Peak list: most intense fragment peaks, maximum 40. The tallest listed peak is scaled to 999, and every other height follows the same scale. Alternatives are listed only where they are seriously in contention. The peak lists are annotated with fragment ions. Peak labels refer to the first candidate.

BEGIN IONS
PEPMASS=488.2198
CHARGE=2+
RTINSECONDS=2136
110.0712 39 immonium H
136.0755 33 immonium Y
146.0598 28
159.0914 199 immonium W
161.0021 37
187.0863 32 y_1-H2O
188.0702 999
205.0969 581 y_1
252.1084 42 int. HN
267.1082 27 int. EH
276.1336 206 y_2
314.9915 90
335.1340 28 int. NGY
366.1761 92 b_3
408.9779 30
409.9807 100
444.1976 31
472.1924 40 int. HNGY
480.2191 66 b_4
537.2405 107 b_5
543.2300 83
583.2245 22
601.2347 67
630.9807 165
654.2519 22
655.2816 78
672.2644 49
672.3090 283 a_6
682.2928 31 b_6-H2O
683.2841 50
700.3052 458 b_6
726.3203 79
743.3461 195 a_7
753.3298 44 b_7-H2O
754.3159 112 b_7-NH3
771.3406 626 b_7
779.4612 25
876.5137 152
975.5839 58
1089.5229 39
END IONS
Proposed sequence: VEHNGYAW
Estimated confidence: secure
Other candidates: none
Calculated mass: 974.4246 Da | Precursor mass error: +0.4 ppm | Matched intensity: 60% | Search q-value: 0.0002 | Species: Homo sapiens | Measured neutral mass: 974.425 Da | Order not fixed by the main ion series: V1-H3

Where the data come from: The sample was obtained from Homo sapiens. The peptides were analyzed without enzymatic digestion. Spectrometer: Orbitrap Fusion Lumos.